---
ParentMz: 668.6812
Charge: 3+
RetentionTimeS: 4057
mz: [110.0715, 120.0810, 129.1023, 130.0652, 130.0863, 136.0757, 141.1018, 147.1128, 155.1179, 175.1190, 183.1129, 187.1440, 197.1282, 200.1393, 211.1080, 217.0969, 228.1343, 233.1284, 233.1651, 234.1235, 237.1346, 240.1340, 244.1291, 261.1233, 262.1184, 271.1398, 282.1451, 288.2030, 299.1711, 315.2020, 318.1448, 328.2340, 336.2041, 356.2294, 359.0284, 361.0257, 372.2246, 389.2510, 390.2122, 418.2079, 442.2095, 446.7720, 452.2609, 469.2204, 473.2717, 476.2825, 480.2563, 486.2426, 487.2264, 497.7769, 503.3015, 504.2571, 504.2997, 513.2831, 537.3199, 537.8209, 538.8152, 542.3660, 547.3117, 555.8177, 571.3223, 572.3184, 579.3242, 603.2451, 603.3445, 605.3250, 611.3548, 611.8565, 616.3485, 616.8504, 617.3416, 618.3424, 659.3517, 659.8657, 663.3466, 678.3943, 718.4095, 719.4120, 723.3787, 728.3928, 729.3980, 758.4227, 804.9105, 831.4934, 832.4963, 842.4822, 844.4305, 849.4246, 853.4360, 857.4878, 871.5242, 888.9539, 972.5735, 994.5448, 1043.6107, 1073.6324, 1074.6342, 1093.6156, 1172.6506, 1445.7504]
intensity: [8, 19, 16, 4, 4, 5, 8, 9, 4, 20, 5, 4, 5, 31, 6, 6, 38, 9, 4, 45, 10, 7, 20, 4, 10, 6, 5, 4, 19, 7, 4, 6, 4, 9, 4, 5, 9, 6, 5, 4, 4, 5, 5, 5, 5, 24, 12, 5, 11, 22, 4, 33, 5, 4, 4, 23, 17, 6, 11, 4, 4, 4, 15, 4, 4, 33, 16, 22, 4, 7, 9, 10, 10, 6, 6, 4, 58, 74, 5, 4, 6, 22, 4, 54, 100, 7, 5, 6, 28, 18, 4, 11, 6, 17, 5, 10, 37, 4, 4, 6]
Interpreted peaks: 147.11 y1 | 542.37 y5 | 336.20 y6++ | 871.52 y8 | 972.57 y9 | 1043.61 y10 | 1172.65 y11 | 1445.75 y14 | 723.38 y14++ | 804.91 y15++ | 853.44 y16++ | 888.95 y17++ | 228.13 b2 | 299.17 b3 | 129.10 y1-H2O | 130.09 y1-NH3 | 844.43 y16-H2O++ | 211.11 b2-NH3 | 282.15 b3-NH3 | 200.14 a2 | 136.08 Imm-Y
Best match: NLAPYGSEEATLSEGPLKK, probability 0.99
Modified residues: none
Elemental formula: C88H142N22O31
Precursor error: +0.3 ppm
Stretches of unproven order: N1-L2, G6-E8, L12-S13, G15-K18

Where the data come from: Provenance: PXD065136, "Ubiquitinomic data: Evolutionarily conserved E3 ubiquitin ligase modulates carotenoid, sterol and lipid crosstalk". The sample is from Phaffia rhodozyma. Conditions of this sample: strain: CBS 6938; genotype: wild type; material: cells; time: 12 h culture; extract: K-ε-GG ubiquitin remnant peptide enrichment. enzyme=trypsin. The fragmentation method was HCD, and the measurements were made on Q Exactive HF-X.